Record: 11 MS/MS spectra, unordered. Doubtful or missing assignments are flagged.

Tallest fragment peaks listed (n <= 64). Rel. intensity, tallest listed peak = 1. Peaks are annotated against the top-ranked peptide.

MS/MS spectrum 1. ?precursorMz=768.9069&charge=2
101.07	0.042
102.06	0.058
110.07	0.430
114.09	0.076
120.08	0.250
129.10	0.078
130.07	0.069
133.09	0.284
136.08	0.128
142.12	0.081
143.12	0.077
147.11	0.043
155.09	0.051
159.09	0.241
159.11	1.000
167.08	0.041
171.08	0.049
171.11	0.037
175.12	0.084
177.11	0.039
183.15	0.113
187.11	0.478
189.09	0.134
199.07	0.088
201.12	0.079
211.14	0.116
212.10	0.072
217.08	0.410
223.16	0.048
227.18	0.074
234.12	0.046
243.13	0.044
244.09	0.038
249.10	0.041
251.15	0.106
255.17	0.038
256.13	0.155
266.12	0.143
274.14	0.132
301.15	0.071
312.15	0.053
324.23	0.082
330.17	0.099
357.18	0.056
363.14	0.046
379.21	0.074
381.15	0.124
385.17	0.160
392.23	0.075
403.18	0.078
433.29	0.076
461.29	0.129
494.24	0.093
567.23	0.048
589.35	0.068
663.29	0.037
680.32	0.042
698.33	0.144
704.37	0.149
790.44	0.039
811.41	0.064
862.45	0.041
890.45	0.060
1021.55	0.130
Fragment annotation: 698.33 y5; 811.41 y6 +L; 1021.55 y8 +PI; 187.11 b2 +SV; 274.14 b3 +S; 403.18 b4 +E; 114.09 y1-H2O; 680.32 y5-H2O; 256.13 b3-H2O; 385.17 b4-H2O; 159.11 a2; 183.15 internal LP-CO; 189.09 internal SE-CO; 199.07 internal SE-H2O; 211.14 internal LP; 217.08 internal SE; 223.16 internal LH-CO; 227.18 internal IL; 243.13 internal EL; 244.09 internal QD; 251.15 internal LH; 266.12 internal HQ; 312.15 internal SEL-H2O; 324.23 internal LPI; 330.17 internal SEL; 379.21 internal LHQ; 381.15 internal HQD; 461.29 internal PILH; 494.24 internal LHQD; 567.23 internal HQDW; 589.35 internal PILHQ; 704.37 internal PILHQD; 101.07 imm Q; 102.06 imm E; 110.07 imm H; 159.09 imm W
Potential peptides:
1) SVSELPILHQDWL	near certain
Modified residues: none
Calculated mass: 1535.7984 Da
Precursor neutral mass: 1535.799 Da
Cleavage: one end was not made by the enzyme
Order taken from the database: S1-V2, P6-I7, H9-L13

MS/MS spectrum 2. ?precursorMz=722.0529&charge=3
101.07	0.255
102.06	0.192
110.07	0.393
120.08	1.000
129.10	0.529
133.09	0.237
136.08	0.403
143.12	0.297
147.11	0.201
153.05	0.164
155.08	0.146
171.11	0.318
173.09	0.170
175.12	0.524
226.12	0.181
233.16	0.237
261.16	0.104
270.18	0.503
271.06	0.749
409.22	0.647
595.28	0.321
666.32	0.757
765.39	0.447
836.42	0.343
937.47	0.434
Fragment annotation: 175.12 y1 +R; 409.22 y3 +SF; 595.28 y5 +AD; 666.32 y6 +A; 765.39 y7 +V; 836.42 y8 +A; 937.47 y9 +T; 171.11 b2 +LG; 270.18 b3 +V; 143.12 a2; 155.08 internal TA-H2O; 173.09 internal TA; 233.16 internal LF-CO; 261.16 internal LF; 101.07 imm Q; 120.08 imm F
Potential peptides:
1) LGVLFLNDNQLTAVAADSFR	very likely
Modified residues: none
Calculated mass: 2163.1324 Da
Precursor neutral mass: 2163.137 Da
Cleavage: one end was not made by the enzyme
Order taken from the database: L1-G2, L4-L11, A16-D17, S18-F19

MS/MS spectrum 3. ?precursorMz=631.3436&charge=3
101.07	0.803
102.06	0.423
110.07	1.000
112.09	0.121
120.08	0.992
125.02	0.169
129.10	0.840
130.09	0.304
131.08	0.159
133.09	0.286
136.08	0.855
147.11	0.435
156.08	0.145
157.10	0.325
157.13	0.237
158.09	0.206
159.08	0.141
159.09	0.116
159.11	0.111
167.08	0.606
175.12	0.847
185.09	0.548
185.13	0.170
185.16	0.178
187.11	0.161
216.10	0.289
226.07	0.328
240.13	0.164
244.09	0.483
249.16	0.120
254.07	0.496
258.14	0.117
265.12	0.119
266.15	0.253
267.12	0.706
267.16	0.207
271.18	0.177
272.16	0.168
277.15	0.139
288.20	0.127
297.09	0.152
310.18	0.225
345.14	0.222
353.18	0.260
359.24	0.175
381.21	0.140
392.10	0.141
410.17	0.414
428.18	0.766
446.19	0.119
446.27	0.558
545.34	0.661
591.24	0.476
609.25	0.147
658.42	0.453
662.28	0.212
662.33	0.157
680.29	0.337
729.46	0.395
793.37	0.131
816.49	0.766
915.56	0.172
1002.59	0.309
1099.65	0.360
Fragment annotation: 175.12 y1 +R; 288.20 y2 +L; 359.24 y3 +A; 446.27 y4 +S; 545.34 y5 +V; 658.42 y6 +L; 729.46 y7 +A; 816.49 y8 +S; 915.56 y9 +V; 1002.59 y10 +S; 1099.65 y11 +P; 244.09 b2 +[Carbamidomethyl]-AD; 345.14 b3 +T; 446.19 b4 +T; 609.25 b5 +Y; 680.29 b6 +A; 793.37 b7 +L; 158.09 y1-NH3; 271.18 y2-NH3; 428.18 b4-H2O; 591.24 b5-H2O; 662.28 b6-H2O; 101.07 a1; 216.10 a2; 131.08 internal SA-CO; 157.10 internal PS-CO; 157.13 internal AL-CO; 159.08 internal SA; 159.11 internal SV-CO; 167.08 internal PS-H2O; 185.09 internal PS; 185.13 internal AL; 187.11 internal SV; 240.13 internal VSA-H2O; 258.14 internal VSA; 265.12 internal TY; 272.16 internal SAL; 112.09 imm R-NH3; 136.08 imm Y
Potential peptides:
1) [Carbamidomethyl]-ADTTYALPSVSALVSALR	likely
Precursor neutral mass: 1891.009 Da

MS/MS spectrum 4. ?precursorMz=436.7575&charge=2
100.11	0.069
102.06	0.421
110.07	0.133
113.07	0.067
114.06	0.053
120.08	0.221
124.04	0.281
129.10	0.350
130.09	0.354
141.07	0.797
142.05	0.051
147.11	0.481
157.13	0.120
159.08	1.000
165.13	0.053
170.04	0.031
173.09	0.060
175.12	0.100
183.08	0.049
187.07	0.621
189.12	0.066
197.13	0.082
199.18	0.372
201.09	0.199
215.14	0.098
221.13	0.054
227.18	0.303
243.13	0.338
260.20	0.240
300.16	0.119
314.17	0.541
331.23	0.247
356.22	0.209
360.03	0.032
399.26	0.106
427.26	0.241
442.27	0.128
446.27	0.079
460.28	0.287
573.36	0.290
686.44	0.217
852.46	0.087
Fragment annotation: 147.11 y1 +K; 260.20 y2 +I; 331.23 y3 +A; 460.28 y4 +E; 573.36 y5 +I; 686.44 y6 +I; 187.07 b2 +DA; 300.16 b3 +I; 129.10 y1-H2O; 130.09 y1-NH3; 442.27 y4-H2O; 159.08 a2; 173.09 internal EA-CO; 183.08 internal EA-H2O; 199.18 internal II-CO; 201.09 internal EA; 215.14 internal IE-CO; 227.18 internal II; 243.13 internal IE; 314.17 internal IEA; 356.22 internal IIE; 427.26 internal AIIE; 102.06 imm E
Potential peptides:
1) DAIIEAIK	likely
Precursor neutral mass: 871.500 Da

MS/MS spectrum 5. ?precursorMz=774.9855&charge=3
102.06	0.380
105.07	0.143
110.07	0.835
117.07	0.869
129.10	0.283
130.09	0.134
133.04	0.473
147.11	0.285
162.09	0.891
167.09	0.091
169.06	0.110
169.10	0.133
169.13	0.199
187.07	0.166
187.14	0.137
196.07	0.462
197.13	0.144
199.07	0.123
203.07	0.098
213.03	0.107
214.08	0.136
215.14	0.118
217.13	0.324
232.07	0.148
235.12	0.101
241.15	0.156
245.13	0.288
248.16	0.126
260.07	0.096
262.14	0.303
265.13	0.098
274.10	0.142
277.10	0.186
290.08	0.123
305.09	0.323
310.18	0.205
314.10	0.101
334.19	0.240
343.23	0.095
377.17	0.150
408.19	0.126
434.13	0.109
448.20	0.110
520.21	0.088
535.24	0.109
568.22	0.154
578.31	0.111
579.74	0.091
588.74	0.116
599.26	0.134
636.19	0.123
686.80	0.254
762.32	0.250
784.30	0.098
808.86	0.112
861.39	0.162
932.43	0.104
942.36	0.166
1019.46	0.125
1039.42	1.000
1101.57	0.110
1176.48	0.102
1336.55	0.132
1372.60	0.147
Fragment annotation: 147.11 y1 +K; 248.16 y2 +T; 408.19 y3 +C[Carbamidomethyl]; 568.22 y4 +C[Carbamidomethyl]; 784.30 y6 +SE; 942.36 y8 +GT; 1039.42 y9 +P; 520.21 y9++; 1176.48 y10 +H; 588.74 y10++; 1372.60 y12 +PV; 686.80 y12++; 808.86 y14++ +PF; 305.09 b2 +[Carbamidomethyl]-SC[Carbamidomethyl]; 434.13 b3 +E; 636.19 b5 +SD; 129.10 y1-H2O; 130.09 y1-NH3; 579.74 y10-H2O++; 117.07 a1; 277.10 a2; 169.10 internal AP; 169.13 internal PV-CO; 187.07 internal DA; 197.13 internal PV; 203.07 internal SD; 217.13 internal PF-CO; 235.12 internal HP; 245.13 internal PF; 274.10 internal SDA; 290.08 internal C[Carbamidomethyl]E; 334.19 internal PVH; 578.31 internal PFPVH; 102.06 imm E; 110.07 imm H; 133.04 imm C(cam)
Potential peptides:
1) [Carbamidomethyl]-SC[Carbamidomethyl]ESDAPFPVHPGTSEC[Carbamidomethyl]C[Carbamidomethyl]TK	very likely
Modified residues: carbamidomethylation on the N-terminus, carbamidomethylation on C2, carbamidomethylation on C17 and carbamidomethylation on C18
Calculated mass: 2321.9351 Da
Precursor neutral mass: 2321.935 Da
Order taken from the database: S1-C2, S4-D5, P7-F8, P9-V10, G13-T14, S15-E16

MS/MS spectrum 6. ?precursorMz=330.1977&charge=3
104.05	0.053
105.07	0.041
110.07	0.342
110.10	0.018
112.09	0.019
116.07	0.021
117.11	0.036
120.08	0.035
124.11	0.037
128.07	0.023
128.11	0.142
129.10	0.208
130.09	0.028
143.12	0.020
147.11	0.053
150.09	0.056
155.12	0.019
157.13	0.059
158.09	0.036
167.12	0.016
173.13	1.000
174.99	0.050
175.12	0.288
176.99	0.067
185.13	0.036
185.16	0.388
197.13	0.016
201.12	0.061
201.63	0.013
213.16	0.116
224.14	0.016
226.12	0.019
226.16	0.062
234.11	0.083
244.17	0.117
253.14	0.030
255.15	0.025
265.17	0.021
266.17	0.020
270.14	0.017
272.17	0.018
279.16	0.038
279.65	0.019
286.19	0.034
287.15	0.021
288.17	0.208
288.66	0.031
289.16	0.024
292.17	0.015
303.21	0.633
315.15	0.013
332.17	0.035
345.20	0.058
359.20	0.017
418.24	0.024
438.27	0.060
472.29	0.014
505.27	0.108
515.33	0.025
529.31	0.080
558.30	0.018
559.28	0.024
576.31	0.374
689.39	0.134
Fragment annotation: 175.12 y1 +R; 303.21 y2 +K; 418.24 y3 +D; 505.27 y4 +S; 253.14 y4++; 576.31 y5 +A; 288.66 y5++; 689.39 y6 +L; 345.20 y6++; 201.12 b2 +SI; 158.09 y1-NH3; 286.19 y2-NH3; 558.30 y5-H2O; 559.28 y5-NH3; 279.65 y5-H2O++; 173.13 a2; 157.13 internal LA-CO; 185.13 internal LA; 185.16 internal IV-CO; 213.16 internal IV; 112.09 imm R-NH3
Potential peptides:
1) SIVLASDKR	near certain
Modified residues: none
Calculated mass: 987.5713 Da
Precursor neutral mass: 987.571 Da
Cleavage: one end was not made by the enzyme
Order taken from the database: S1-I2

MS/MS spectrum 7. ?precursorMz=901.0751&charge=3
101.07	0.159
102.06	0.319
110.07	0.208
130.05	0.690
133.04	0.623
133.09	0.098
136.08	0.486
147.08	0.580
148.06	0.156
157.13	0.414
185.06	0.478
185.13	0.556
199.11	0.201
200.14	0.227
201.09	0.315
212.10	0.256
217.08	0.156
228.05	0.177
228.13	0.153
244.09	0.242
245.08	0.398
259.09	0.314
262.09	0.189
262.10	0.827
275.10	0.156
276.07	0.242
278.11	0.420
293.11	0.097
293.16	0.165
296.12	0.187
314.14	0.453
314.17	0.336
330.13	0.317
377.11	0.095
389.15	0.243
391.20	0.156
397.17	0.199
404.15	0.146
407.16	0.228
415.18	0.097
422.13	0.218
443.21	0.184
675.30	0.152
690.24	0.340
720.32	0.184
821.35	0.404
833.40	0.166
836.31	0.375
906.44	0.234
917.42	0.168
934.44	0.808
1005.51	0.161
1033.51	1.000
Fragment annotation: 148.06 y1 +Q[Deamidated]; 262.10 y2 +N; 422.13 y3 +C[Carbamidomethyl]; 836.31 y7; 185.13 b2 +LA; 314.17 b3 +E; 443.21 b4 +E; 720.32 b6 +YN; 833.40 b7 +I; 130.05 y1-H2O; 244.09 y2-H2O; 245.08 y2-NH3; 157.13 a2; 296.12 internal PTD-H2O; 314.14 internal PTD; 330.13 internal AEE; 377.11 internal DTC[Carbamidomethyl]; 389.15 internal EYN-H2O; 391.20 internal YNI; 407.16 internal EYN; 415.18 internal PTDT; 101.07 imm Q; 102.06 imm E; 110.07 imm H; 133.04 imm C(cam); 136.08 imm Y
Potential peptides:
1) LAEEYNIPNENTQHLVPTDTC[Carbamidomethyl]NQ[Deamidated]	toss-up
2) LAEEYNIPNENTQHLVPTDTC[Carbamidomethyl]N[Deamidated]Q	toss-up
The fragments leave the site open.
Precursor neutral mass: 2700.203 Da

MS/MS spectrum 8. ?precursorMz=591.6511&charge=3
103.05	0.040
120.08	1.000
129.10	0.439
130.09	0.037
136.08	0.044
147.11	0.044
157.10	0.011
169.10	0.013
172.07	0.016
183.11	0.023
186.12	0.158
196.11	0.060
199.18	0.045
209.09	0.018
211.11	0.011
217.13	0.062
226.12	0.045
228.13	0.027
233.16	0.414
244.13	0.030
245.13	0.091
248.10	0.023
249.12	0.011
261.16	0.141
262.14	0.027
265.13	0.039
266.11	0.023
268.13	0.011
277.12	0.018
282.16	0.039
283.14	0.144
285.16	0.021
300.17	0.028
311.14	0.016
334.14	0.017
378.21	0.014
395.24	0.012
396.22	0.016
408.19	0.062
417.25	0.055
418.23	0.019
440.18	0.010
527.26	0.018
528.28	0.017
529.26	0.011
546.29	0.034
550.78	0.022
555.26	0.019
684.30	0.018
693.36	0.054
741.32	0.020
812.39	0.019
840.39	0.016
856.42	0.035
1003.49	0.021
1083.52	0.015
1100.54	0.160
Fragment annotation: 147.11 y1 +K; 262.14 y2 +N[Deamidated]; 418.23 y4 +GV; 546.29 y5 +Q; 693.36 y6 +F; 856.42 y7 +Y; 1003.49 y8 +F; 1100.54 y9 +P; 550.78 y9++; 261.16 b2 +FL; 129.10 y1-H2O; 130.09 y1-NH3; 244.13 y2-H2O; 529.26 y5-NH3; 1083.52 y9-NH3; 528.28 b5-NH3; 233.16 a2; 157.10 internal GV; 172.07 internal NG; 186.12 internal GK; 217.13 internal PF-CO; 228.13 internal IN; 245.13 internal PF; 285.16 internal ING; 300.17 internal NGK; 311.14 internal FY; 408.19 internal PFY; 555.26 internal PFYF; 120.08 imm F; 136.08 imm Y
Potential peptides:
1) FLINGKPFYFQGVN[Deamidated]K	very likely
Modified residues: deamidation on N14
Calculated mass: 1771.9297 Da
Precursor neutral mass: 1771.931 Da
Order taken from the database: F1-L2, I3-K6, G12-V13

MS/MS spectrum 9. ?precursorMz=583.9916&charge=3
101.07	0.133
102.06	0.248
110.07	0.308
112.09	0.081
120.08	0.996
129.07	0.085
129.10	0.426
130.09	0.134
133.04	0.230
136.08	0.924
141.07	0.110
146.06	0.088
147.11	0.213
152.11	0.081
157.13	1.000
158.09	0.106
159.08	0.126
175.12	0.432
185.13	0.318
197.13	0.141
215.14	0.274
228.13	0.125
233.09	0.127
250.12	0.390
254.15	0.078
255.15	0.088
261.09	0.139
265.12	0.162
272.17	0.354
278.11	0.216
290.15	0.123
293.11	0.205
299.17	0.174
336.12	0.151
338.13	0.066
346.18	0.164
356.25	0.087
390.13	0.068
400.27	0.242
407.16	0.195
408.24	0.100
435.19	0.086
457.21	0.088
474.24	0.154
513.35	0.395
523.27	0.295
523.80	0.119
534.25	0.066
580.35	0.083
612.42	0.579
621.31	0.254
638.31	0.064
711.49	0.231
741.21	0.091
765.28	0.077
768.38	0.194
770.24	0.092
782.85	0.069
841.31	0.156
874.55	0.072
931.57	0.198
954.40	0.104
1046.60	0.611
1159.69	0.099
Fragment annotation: 175.12 y1 +R; 272.17 y2 +P; 400.27 y3 +K; 513.35 y4 +I; 612.42 y5 +V; 711.49 y6 +V; 356.25 y6++; 874.55 y7 +Y; 931.57 y8 +G; 1046.60 y9 +N[Deamidated]; 523.80 y9++; 1159.69 y10 +I; 580.35 y10++; 185.13 b2 +AL; 299.17 b3 +N; 158.09 y1-NH3; 255.15 y2-NH3; 157.13 a2; 228.13 internal LN; 250.12 internal NY-CO; 265.12 internal YE-CO; 278.11 internal NY; 293.11 internal YE; 336.12 internal N[Deamidated]GY; 407.16 internal NYE; 435.19 internal N[Deamidated]GYV; 102.06 imm E; 112.09 imm R-NH3; 136.08 imm Y
Potential peptides:
1) ALNYEIN[Deamidated]GYVVIKPR	near certain
Modified residues: deamidation on N7
Calculated mass: 1748.9461 Da
Precursor neutral mass: 1748.953 Da
Order taken from the database: A1-L2, Y4-E5

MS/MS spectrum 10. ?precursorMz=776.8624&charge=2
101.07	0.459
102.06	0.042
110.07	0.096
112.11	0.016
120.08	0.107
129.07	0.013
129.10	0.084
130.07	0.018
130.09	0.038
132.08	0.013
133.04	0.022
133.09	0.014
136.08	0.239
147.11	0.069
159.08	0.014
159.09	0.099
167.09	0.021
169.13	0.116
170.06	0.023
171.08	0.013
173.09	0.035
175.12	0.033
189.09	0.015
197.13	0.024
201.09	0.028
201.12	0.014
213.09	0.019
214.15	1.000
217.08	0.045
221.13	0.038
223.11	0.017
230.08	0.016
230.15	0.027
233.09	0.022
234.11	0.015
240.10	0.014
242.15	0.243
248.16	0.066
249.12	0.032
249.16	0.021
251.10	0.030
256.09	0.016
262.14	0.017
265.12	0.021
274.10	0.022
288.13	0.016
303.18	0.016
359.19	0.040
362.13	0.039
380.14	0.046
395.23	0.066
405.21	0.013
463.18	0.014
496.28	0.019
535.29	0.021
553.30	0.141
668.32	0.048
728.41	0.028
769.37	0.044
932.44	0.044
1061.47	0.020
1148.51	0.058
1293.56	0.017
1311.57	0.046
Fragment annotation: 147.11 y1 +K; 248.16 y2 +T; 395.23 y3 +F; 496.28 y4 +T; 553.30 y5 +G; 668.32 y6 +D; 769.37 y7 +T; 932.44 y8 +Y; 1061.47 y9 +E; 1148.51 y10 +S; 1311.57 y11 +Y; 129.07 b1 +[Carbamidomethyl]-A; 242.15 b2 +L; 405.21 b3 +Y; 129.10 y1-H2O; 130.09 y1-NH3; 230.15 y2-H2O; 535.29 y5-H2O; 1293.56 y11-H2O; 101.07 a1; 214.15 a2; 159.08 internal GT; 189.09 internal SE-CO; 217.08 internal SE; 221.13 internal TF-CO; 223.11 internal YS-CO; 233.09 internal YS-H2O; 249.12 internal TF; 251.10 internal YS; 256.09 internal TDG-H2O; 265.12 internal YT; 274.10 internal TDG; 362.13 internal YSE-H2O; 380.14 internal YSE; 102.06 imm E; 120.08 imm F; 136.08 imm Y
Potential peptides:
1) [Carbamidomethyl]-ALYSEYTDGTFTK	very likely
Modified residues: carbamidomethylation on the N-terminus
Calculated mass: 1551.7093 Da
Precursor neutral mass: 1551.710 Da
Order taken from the database: none

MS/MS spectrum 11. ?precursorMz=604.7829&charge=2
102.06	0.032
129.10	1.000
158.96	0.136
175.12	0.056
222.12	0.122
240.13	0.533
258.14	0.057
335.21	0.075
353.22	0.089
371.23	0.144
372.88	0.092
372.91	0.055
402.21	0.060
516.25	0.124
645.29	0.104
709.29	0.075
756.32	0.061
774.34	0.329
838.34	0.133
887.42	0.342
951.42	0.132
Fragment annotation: 175.12 y1 +R; 709.29 y6; 838.34 y7 +E; 951.42 y8 +I; 258.14 b2 +EK; 371.23 b3 +I; 402.21 y4-CH4SO; 516.25 y5-CH4SO; 645.29 y6-CH4SO; 774.34 y7-CH4SO; 887.42 y8-CH4SO; 240.13 b2-H2O; 353.22 b3-H2O; 102.06 a1
Potential peptides:
1) EKIEENGSM[Oxidation]R	toss-up
2) EKIEQN[Deamidated]GSM[Oxidation]R	long shot
3) EKIEQ[Deamidated]NGSM[Oxidation]R	long shot
Precursor neutral mass: 1207.551 Da

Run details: The sample under study is from Rattus norvegicus. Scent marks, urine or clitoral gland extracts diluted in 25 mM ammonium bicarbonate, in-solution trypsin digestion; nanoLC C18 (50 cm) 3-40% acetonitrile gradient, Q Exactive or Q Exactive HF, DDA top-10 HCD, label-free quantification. Digestion of the proteins employed trypsin.